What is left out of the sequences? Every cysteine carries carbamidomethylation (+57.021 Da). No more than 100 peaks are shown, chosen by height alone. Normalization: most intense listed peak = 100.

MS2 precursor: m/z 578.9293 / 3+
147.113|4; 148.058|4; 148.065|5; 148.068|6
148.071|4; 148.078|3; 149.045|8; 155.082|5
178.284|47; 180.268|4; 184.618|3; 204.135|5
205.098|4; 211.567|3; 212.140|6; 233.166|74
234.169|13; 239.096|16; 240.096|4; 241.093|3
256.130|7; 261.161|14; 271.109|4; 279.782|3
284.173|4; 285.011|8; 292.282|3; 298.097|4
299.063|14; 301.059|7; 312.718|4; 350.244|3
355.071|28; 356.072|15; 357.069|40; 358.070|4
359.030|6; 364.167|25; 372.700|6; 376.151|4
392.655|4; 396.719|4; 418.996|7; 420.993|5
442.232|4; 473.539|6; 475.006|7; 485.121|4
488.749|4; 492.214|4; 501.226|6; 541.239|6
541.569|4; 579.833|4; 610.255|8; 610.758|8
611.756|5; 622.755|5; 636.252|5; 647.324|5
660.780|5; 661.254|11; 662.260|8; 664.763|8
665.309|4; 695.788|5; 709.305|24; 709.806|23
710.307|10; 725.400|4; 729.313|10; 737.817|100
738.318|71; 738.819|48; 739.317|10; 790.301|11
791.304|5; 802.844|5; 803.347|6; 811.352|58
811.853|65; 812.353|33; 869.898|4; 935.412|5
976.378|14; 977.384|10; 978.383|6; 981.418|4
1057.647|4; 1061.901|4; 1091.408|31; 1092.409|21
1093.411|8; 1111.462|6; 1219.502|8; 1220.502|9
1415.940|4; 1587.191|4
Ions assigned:
147.11: y1
204.14: y2
364.17: y3
501.23: y4
661.25: y5
790.30: y6
976.38: y7
1091.41: y8
1219.50: y9
610.26: y9++
660.78: y10++
709.31: y11++
737.82: y12++
492.21: y12+++
811.35: y13++
541.24: y13+++
261.16: b2
802.84: y13-NH3++
233.17: a2
155.08: internal GP
205.10: internal FG
256.13: internal GPT
298.10: internal CH
442.23: internal PTKD
234.17: a2 isotope
541.57: y13+++ isotope
610.76: y9++ isotope
662.26: y5 isotope
709.81: y11++ isotope
710.31: y11++ 2nd isotope
738.32: y12++ isotope
738.82: y12++ 2nd isotope
739.32: y12++ 3rd isotope
791.30: y6 isotope
803.35: y13-NH3++ isotope
811.85: y13++ isotope
812.35: y13++ 2nd isotope
977.38: y7 isotope
978.38: y7 2nd isotope
1092.41: y8 isotope
1093.41: y8 2nd isotope
1220.50: y9 isotope
Peptide: IFGPTKDWECHCGK (very strong, 99%)
Modifications: only the fixed ones; Mass error: +0.4 ppm; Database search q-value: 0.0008; Measured neutral mass: 1733.766 Da

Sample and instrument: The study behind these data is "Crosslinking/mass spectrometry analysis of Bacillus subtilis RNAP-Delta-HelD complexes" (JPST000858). Sample details: organism: Bacillus subtilis; material: purified RNA polymerase complex; genotype: RNAP from helD and rpoE (delta) deletion strain; treatment: HelD added; extract: unfractionated digest (10%). Enzyme: trypsin. The instrument used was Orbitrap Fusion Lumos.